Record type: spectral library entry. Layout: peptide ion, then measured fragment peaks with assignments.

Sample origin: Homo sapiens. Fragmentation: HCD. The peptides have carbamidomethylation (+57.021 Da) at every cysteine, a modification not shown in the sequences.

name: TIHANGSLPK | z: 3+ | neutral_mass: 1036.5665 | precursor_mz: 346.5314
110.072 (22) = H immonium
111.118 (12)
116.072 (2)
120.082 (1)
129.053 (8)
129.103 (23) = y1-18
129.112 (1)
130.087 (10) = y1-17
147.114 (20) = y1
166.062 (8)
169.135 (5)
173.130 (4)
174.993 (2)
181.109 (2) = int HA-28
187.145 (23) = a2
199.059 (4)
199.170 (9)
209.105 (10) = int HA
209.128 (2)
213.995 (4)
223.156 (4) = int IH-28
226.133 (2)
226.156 (20) = y2-18
227.140 (2) = y2-17
231.019 (1)
232.005 (2)
234.125 (4)
237.628 (2)
240.093 (2)
241.999 (2)
244.167 (100) = y2
246.634 (4)
251.152 (15) = int IH
255.021 (12)
256.004 (6)
271.015 (2)
273.031 (4)
274.015 (6)
280.137 (2)
281.655 (2)
283.026 (6)
284.011 (61)
286.960 (6)
294.953 (6)
299.010 (2)
300.651 (2)
305.135 (1)
309.656 (6)
313.027 (67)
318.660 (2)
322.188 (5) = int IHA
323.153 (4)
328.848 (1)
332.169 (4) = b7-18^2
334.189 (9) = b3-18
352.201 (17) = b3
357.252 (11) = y3
380.170 (4) = int HANG
403.224 (5) = y8-18^2
403.715 (10) = y8-17^2
405.227 (1) = b4-18
412.227 (29) = y8^2
417.713 (1)
423.237 (5) = b4
432.166 (2)
436.231 (2) = int IHAN
443.308 (1)
444.287 (4) = y4
449.191 (2)
450.177 (2)
460.258 (7) = y9-17^2
468.770 (7) = y9^2
493.257 (2)
501.308 (8) = y5
517.256 (1)
521.255 (1)
537.278 (1) = b5
545.254 (2)
552.289 (2)
553.312 (1)
562.277 (7)
563.264 (4)
576.292 (2) = b6-18
580.289 (7)
594.303 (5) = b6
598.323 (2) = y6-17
615.354 (7) = y6
618.304 (1)
628.287 (1)
636.316 (4)
645.312 (4)
646.298 (12)
663.323 (12) = b7-18
664.313 (12) = b7-17
669.364 (2) = y7-17
676.345 (1)
681.334 (8) = b7
686.388 (16) = y7
688.374 (1)
693.374 (2)
//
How sure: firm

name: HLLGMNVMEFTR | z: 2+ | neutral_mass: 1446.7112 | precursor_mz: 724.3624
101.072 (3)
102.056 (3) = E immonium
104.053 (2) = M immonium
110.072 (57) = H immonium
120.081 (9) = F immonium
129.102 (18)
130.087 (2)
136.076 (12)
138.066 (7)
147.114 (5)
157.134 (1)
159.092 (2)
160.043 (1)
166.061 (2)
173.129 (2)
175.119 (8) = y1
178.053 (11)
178.135 (6)
185.129 (2)
185.166 (4)
186.088 (4)
187.144 (1)
199.182 (3) = int LL-28
200.139 (1)
201.124 (1)
206.129 (2)
207.114 (3)
210.025 (6)
213.161 (2)
215.140 (3)
219.150 (1)
223.155 (72) = a2
226.119 (2)
227.176 (2) = int LL
233.165 (1)
234.125 (2)
235.109 (1)
244.166 (2)
251.150 (96) = b2
265.118 (1)
284.198 (1) = int LLG
292.132 (1)
300.121 (1)
346.224 (28) = b3-18
364.234 (8) = b3
421.258 (1) = b4
423.237 (6) = y3
432.041 (1)
481.535 (1)
496.866 (2)
524.308 (1)
534.228 (7)
534.562 (8)
534.896 (6)
551.310 (1)
552.296 (5) = b5
566.286 (2)
624.316 (2)
654.423 (2)
683.317 (6) = y5
706.847 (1)
713.417 (2)
715.361 (8) = precursor-18^2
715.858 (8) = precursor-18^2 isotope
756.378 (1)
765.408 (2) = b7
782.392 (5) = y6
801.335 (1)
820.453 (1)
831.429 (1)
896.432 (11)
897.449 (2)
904.483 (1)
935.464 (1)
937.752 (1)
960.505 (1)
975.461 (4)
976.446 (1)
1025.476 (2)
1027.473 (6) = y8
1084.490 (41) = y9
1131.548 (3)
1133.561 (1)
1197.576 (100) = y10
1310.659 (21) = y11
1322.610 (1)
1439.300 (1)
//
How sure: firm